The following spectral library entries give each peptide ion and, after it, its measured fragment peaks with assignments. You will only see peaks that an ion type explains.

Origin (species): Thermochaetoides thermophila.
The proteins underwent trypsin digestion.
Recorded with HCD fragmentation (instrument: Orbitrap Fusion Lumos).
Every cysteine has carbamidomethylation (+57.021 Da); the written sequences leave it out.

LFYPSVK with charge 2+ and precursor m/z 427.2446
185.09 (13) int PS
228.17 (3) y2-H2O
233.13 (11) int YP-CO
233.16 (100) a2
246.18 (20) y2
261.12 (7) int YP
261.16 (24) b2
266.15 (19) int PSV-H2O
283.14 (11) int FY-CO
284.16 (13) int PSV
311.14 (5) int FY
315.20 (5) y3-H2O
330.14 (17) int YPS-H2O
333.21 (19) y3
348.16 (14) int YPS
412.26 (12) y4-H2O
430.27 (99) y4
447.22 (5) int YPSV
575.32 (22) y5-H2O
590.30 (5) b5-H2O
593.33 (94) y5
740.40 (43) y6
Confidence: confident

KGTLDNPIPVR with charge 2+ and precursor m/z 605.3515
186.12 (17) b2
197.13 (4) int PV
215.14 (3) int TL
287.17 (11) b3
354.21 (21) y3-NH3
371.24 (55) y3
372.26 (6) a4
382.25 (3) b4-H2O
400.26 (9) b4
484.32 (7) y4
497.27 (10) b5-H2O
498.26 (6) b5-NH3
504.28 (3) y9-NH3²⁺
512.79 (11) y9²⁺
515.28 (34) b5
581.38 (83) y5
596.35 (66) precursor-H2O²⁺
596.84 (37) precursor-NH3²⁺
612.30 (16) b6-NH3
629.33 (15) b6
678.39 (3) y6-NH3
695.42 (94) y6
726.37 (5) b7
810.45 (63) y7
822.44 (4) b8-NH3
839.46 (27) b8
923.53 (26) y8
1006.57 (6) y9-H2O
1017.57 (3) b10-H2O
1024.58 (40) y9
1035.58 (18) b10
1063.59 (9) y10-H2O
1081.60 (100) y10
Confidence: confident